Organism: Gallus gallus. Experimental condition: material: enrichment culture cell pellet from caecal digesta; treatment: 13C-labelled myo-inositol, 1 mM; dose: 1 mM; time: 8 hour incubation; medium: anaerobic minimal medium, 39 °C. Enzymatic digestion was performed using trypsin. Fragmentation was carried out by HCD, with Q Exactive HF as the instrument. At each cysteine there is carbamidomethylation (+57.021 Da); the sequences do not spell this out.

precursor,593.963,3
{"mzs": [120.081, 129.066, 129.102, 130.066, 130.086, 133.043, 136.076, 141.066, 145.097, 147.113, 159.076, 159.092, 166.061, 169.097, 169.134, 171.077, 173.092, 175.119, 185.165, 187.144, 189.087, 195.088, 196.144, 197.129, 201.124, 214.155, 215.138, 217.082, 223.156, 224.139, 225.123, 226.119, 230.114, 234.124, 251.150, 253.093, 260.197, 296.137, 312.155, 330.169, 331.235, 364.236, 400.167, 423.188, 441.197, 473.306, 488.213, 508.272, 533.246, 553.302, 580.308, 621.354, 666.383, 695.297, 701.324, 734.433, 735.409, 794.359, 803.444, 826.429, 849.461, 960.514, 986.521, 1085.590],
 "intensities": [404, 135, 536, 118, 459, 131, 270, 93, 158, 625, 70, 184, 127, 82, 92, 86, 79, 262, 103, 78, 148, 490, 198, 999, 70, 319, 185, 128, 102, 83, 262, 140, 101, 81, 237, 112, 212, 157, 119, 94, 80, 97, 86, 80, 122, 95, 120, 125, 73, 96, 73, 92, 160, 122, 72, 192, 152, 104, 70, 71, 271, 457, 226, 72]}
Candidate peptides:
#1 HGTPACAVHDLIFWR (confidence 99%)
Bond coverage: 9 of 14; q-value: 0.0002; Protein: Reticulon (RTN3, Q6IFY8); Position in protein: 28-42; Protein's organism: Gallus gallus; Neutral mass: 1778.867 Da; Residues the ladder does not order: H1-G2, P4-A7, F13-W14
Matched peaks:
y1: 175.119
y3: 508.272
y4: 621.354
y5: 734.433
y6: 849.461
y7: 986.521
y8: 1085.590
b2: 195.088
b3: 296.137
b7: 695.297
b8: 794.359
int(PACA): 400.167
F immonium: 120.081
C(cam) immonium: 133.043
W immonium: 159.092